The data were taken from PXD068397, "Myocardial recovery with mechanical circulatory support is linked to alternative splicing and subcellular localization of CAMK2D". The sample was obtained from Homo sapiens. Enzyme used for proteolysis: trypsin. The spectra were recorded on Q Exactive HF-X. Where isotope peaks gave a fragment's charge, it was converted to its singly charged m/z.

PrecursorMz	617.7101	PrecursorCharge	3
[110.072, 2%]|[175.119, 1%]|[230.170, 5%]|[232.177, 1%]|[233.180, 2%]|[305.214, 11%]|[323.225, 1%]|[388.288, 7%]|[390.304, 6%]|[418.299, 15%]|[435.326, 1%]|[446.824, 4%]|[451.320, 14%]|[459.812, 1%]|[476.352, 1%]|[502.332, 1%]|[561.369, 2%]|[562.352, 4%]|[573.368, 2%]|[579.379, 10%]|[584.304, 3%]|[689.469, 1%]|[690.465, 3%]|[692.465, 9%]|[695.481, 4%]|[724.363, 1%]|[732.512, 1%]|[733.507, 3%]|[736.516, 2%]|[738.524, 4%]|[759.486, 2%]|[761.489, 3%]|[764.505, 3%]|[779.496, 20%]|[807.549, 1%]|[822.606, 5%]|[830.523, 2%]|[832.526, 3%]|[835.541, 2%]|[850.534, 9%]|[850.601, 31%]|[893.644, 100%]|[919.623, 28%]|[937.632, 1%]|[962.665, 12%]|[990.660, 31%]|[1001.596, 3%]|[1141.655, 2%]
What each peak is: b2 at 850.601, y4 at 779.496, b1 at 418.299, y1 at 451.320, whole tag at 305.214, y2 at 579.379, y3 at 692.465, y5 at 850.534, a1 at 390.304, a2 at 822.606, y2-NH3 at 562.352, y5-H2O at 832.526, y4-H2O at 761.489, b3 at 1001.596, b5-H2O at 1141.655, y2-H2O at 561.369
Putative peptide: [TMTpro]-LK[TMTpro]C[Trioxidation]ASLQK[TMTpro]
Confidence: 0.90
Other possibilities: nothing close
Modified residues: a TMTpro tag on the N-terminus, a TMTpro tag on K2, trioxidation on C3 and a TMTpro tag on K8; Chemical formula: C62[13C]21H146N14[15N]6O23S; Mass error: -1.7 ppm; Bond coverage: 7 of 7; Protein's organism: Homo sapiens